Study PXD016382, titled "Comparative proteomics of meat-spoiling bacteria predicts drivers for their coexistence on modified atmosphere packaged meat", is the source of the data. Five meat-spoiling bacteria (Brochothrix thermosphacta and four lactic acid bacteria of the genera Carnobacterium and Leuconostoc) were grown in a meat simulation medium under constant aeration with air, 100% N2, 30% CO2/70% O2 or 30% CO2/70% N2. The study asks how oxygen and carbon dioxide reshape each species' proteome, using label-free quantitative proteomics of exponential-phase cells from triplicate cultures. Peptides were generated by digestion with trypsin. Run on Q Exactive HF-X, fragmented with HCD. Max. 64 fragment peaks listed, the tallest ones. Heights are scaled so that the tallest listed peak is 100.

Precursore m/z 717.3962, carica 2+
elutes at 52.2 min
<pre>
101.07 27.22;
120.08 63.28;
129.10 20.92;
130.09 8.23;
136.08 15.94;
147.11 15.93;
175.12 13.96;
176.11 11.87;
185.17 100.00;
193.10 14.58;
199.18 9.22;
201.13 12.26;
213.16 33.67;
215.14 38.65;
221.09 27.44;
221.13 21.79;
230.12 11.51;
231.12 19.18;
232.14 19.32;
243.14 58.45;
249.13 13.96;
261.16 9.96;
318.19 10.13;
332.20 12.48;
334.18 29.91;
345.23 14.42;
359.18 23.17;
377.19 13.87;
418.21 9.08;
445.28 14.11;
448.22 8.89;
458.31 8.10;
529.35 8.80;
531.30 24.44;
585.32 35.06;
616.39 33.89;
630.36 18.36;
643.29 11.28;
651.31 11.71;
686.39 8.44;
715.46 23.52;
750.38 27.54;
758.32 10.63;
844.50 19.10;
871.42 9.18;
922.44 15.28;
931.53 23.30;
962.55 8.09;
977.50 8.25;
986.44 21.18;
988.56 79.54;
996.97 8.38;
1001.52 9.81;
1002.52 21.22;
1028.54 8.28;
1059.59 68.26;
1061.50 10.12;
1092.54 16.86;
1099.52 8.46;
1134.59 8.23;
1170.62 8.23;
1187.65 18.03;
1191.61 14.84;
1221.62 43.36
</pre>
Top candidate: VISGDSLW(+31.99)VIANK
Chance of being right: 0.70
Assignments: y1-H2O at 129.10; y1-NH3 at 130.09; y1 at 147.11; a2 at 185.17; b2 at 213.16; y2 at 261.16; y3 at 332.20; y4 at 445.28; y8 at 962.55; y10 at 1134.59; y11 at 1221.62